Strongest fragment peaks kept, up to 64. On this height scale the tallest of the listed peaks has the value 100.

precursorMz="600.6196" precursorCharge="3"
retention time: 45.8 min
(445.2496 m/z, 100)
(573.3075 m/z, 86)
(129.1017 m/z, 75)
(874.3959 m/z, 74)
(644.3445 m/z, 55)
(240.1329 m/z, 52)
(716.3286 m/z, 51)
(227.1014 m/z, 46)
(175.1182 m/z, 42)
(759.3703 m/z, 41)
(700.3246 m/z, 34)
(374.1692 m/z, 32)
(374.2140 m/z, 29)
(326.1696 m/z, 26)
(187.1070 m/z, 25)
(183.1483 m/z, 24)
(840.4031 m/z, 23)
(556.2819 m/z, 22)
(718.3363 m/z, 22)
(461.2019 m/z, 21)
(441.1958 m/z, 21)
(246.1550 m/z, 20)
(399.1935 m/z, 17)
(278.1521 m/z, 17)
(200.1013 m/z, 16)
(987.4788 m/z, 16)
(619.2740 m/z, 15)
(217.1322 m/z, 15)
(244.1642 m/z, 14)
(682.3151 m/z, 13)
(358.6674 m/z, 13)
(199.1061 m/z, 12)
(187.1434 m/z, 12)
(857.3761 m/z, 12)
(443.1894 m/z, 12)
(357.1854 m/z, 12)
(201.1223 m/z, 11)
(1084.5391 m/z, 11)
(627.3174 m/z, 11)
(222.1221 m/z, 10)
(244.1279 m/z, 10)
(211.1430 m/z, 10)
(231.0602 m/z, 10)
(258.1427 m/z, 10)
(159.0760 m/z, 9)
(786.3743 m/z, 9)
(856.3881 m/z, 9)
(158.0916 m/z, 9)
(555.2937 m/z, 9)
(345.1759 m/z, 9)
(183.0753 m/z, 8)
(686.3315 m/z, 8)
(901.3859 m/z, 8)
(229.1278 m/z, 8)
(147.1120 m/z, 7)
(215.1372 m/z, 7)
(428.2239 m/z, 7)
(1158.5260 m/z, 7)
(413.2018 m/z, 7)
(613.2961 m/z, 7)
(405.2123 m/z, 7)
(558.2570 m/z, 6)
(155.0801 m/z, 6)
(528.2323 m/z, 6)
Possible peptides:
1) DVLKDDPGPFPSNNER: good, 90%
Mods: none | Chemical formula: C77H118N22O28 | Calculated mass: 1798.8486 Da | Precursor mass error: -6.4 ppm | Share of listed intensity explained: 14% | Bond coverage: 5 of 15 | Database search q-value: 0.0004 | Protein: Uncharacterized protein (NITMOv2_1890, A0A0K2GBI1) | Protein positions: 106-121 | Species: Nitrospira moscoviensis | Order not fixed by the main ion series: D1-D6, P7-G8, P9-F10, S12-E15
What each peak is: 158.0916 y1-NH3, 175.1182 y1, 187.1070 a2, 358.6674 y6^2, 619.2740 y5, 686.3315 b6, 716.3286 y6, 840.4031 b8
Another precursor seems to contribute: EKPEFSPLDDAQAQAR (3+, m/z 601.29): 246.1550 y2, 258.1427 b2, 374.2140 y3, 445.2496 y4, 573.3075 y5, 644.3445 y6, 718.3363 b6, 759.3703 y7, 874.3959 y8, 987.4788 y9, 1084.5391 y10, 1158.5260 b10

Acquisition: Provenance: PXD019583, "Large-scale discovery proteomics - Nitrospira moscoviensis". In terms of species, the sample is from Nitrospira moscoviensis. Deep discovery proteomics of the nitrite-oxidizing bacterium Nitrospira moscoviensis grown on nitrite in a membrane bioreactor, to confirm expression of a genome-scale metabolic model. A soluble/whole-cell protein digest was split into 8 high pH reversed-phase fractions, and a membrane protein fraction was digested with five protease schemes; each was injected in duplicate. Experimental condition: run type: fraction series; strain: M-1; genome: NZ_CP011801.1; material: cells; medium: NOB mineral salts medium with nitrite; setting: membrane bioreactor, steady state; extract: soluble protein fraction, high pH reversed-phase fractionated; fraction: high pH fraction 2. Proteins were proteolysed with trypsin. These spectra were measured on Q Exactive.